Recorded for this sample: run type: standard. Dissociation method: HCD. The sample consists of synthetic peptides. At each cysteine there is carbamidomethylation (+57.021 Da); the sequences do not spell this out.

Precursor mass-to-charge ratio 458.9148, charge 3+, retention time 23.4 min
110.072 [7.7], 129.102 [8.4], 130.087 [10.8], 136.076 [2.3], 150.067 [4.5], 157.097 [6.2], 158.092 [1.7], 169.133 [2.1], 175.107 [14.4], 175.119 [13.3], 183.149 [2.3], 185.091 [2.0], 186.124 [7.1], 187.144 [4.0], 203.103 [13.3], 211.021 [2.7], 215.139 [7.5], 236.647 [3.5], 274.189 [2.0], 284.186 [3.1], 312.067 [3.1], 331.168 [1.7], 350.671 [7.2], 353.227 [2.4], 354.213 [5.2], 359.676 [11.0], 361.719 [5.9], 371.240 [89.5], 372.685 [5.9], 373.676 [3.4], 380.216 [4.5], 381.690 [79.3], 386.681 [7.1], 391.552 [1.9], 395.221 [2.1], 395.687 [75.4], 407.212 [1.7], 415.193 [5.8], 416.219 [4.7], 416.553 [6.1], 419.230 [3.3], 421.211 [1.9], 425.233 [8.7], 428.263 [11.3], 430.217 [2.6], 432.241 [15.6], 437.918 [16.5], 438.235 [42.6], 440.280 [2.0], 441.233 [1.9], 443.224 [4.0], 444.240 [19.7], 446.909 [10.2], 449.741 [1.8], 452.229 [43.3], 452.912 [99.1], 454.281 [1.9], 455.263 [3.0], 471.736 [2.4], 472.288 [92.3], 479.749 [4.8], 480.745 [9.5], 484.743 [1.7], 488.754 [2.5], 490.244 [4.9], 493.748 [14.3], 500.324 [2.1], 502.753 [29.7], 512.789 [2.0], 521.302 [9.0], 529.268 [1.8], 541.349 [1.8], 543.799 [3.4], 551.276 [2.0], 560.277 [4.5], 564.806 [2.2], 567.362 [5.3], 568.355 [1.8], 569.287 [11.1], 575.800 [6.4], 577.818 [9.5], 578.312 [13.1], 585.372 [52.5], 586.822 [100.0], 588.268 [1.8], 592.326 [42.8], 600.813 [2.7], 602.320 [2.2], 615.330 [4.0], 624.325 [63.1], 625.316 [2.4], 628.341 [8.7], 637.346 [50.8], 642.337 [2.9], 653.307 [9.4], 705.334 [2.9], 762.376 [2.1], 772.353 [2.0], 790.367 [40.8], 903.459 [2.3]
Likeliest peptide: TTMRYHLTPVR [very high, 99%]
Modifications: none; Monoisotopic mass: 1373.7238 Da; Mass error: -0.9 ppm; Matched intensity: 65%; Cleavages seen: 10 of 10; Neutral mass: 1373.723 Da
Fragment ions:
Imm-H	110.07
Imm-Y	136.08
y1-NH3+	158.09
a2+	175.11
y1+	175.12
b2-H2O+	185.09
y3++	186.12
int(LT-CO)	187.14
b2+	203.10
int(LT)	215.14
y4++	236.65
y2+	274.19
y5-H2O++	284.19
y3-H2O+	353.23
y3-NH3+	354.21
y6++	361.72
y3+	371.24
b6-H2O++	386.68
y9+++	391.55
b6++	395.69
y10+++	425.23
b7-H2O++	443.22
b7++	452.23
prec-H2O+++	452.91
y4-H2O+	454.28
y4-NH3+	455.26
y4+	472.29
b4+	490.24
b8-H2O++	493.75
b8++	502.75
y8-NH3++	512.79
y8++	521.30
b9++	551.28
y5-H2O+	567.36
y9-H2O++	577.82
y9-NH3++	578.31
y5+	585.37
y9++	586.82
int(MRYH)	588.27
b10++	600.81
a5+	625.32
y10-H2O++	628.34
y10++	637.35
b5+	653.31
a6+	762.38
b6-H2O+	772.35
b6+	790.37
b7+	903.46